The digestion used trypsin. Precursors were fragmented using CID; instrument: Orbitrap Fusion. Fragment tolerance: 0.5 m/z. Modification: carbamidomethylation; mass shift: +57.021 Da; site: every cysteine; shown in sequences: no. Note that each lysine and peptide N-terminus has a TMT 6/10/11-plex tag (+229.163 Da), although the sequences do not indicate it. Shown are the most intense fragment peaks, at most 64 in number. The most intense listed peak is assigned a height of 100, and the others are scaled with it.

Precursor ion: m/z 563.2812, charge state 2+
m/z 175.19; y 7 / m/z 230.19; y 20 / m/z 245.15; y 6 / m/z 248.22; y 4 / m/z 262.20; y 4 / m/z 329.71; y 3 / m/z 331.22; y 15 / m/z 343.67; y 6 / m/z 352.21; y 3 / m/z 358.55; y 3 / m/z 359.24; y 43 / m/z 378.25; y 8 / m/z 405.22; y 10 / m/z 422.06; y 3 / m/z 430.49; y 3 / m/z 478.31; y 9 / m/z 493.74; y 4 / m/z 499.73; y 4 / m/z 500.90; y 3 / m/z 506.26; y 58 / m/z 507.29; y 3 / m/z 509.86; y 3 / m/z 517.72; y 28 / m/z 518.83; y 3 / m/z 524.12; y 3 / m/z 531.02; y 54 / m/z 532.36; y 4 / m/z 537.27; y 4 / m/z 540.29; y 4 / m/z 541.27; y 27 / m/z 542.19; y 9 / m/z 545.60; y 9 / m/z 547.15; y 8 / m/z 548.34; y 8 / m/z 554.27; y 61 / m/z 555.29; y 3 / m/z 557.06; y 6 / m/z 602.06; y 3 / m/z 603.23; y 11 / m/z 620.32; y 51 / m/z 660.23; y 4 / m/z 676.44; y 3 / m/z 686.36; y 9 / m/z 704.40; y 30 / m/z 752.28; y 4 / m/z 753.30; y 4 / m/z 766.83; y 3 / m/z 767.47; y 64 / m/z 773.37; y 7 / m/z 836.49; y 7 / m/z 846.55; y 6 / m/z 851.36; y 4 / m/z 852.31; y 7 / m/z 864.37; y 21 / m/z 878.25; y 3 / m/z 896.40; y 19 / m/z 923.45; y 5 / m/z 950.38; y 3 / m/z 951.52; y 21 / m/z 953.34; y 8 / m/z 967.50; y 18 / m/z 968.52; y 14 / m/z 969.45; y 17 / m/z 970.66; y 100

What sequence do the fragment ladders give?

The precursor at m/z 563.2812, charge 2+, has a neutral mass of 1124.548 Da.

The y series is read from the C-terminus and starts from water plus a proton (19.018):
y1 175.19: +156.17 = R
y2 262.20: +87.01 = S
y3 422.06: +159.86 = C(+57.02)
y5 620.32: +198.26 = a mass that would fit P + T, or V + V
y6 767.47: +147.15 = F
Step from the last y ion to MH+: 358.09 = E with the terminal +229.16

Here is the b series, read from the N-terminus and starting from a proton (1.007):
b1 359.24: +358.23 = E with the terminal +229.16
b2 506.26: +147.02 = F
b4 704.40: +198.14 = a mass that would fit P + T, or V + V
b5 864.37: +159.97 = C(+57.02)
b6 951.52: +87.15 = S
From the final b ion to the whole peptide (MH+ minus water): 156.02 = R

These singly charged ions give only part of the sequence: EF{198.14}CSR.

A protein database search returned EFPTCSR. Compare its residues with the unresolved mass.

198.14 = PT (calculated 198.100)
The whole peptide comes to 1124.549 Da, against 1124.548 measured.

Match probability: 99%
Peak annotations: 175.19 [y1]; 262.20 [y2]; 422.06 [y3]; 620.32 [y5]; 767.47 [y6]; 359.24 [b1]; 506.26 [b2]; 704.40 [b4]; 864.37 [b5]; 951.52 [b6]; 245.15 [y2-NH3]; 405.22 [y3-NH3]; 686.36 [b4-H2O]; 846.55 [b5-H2O]; 331.22 [a1]; 478.31 [a2]; 676.44 [a4]; 836.49 [a5]; 923.45 [a6]; 603.23 [b3 or y5-NH3]; 554.27 [p-H2O++]; 507.29 [b2 M+1]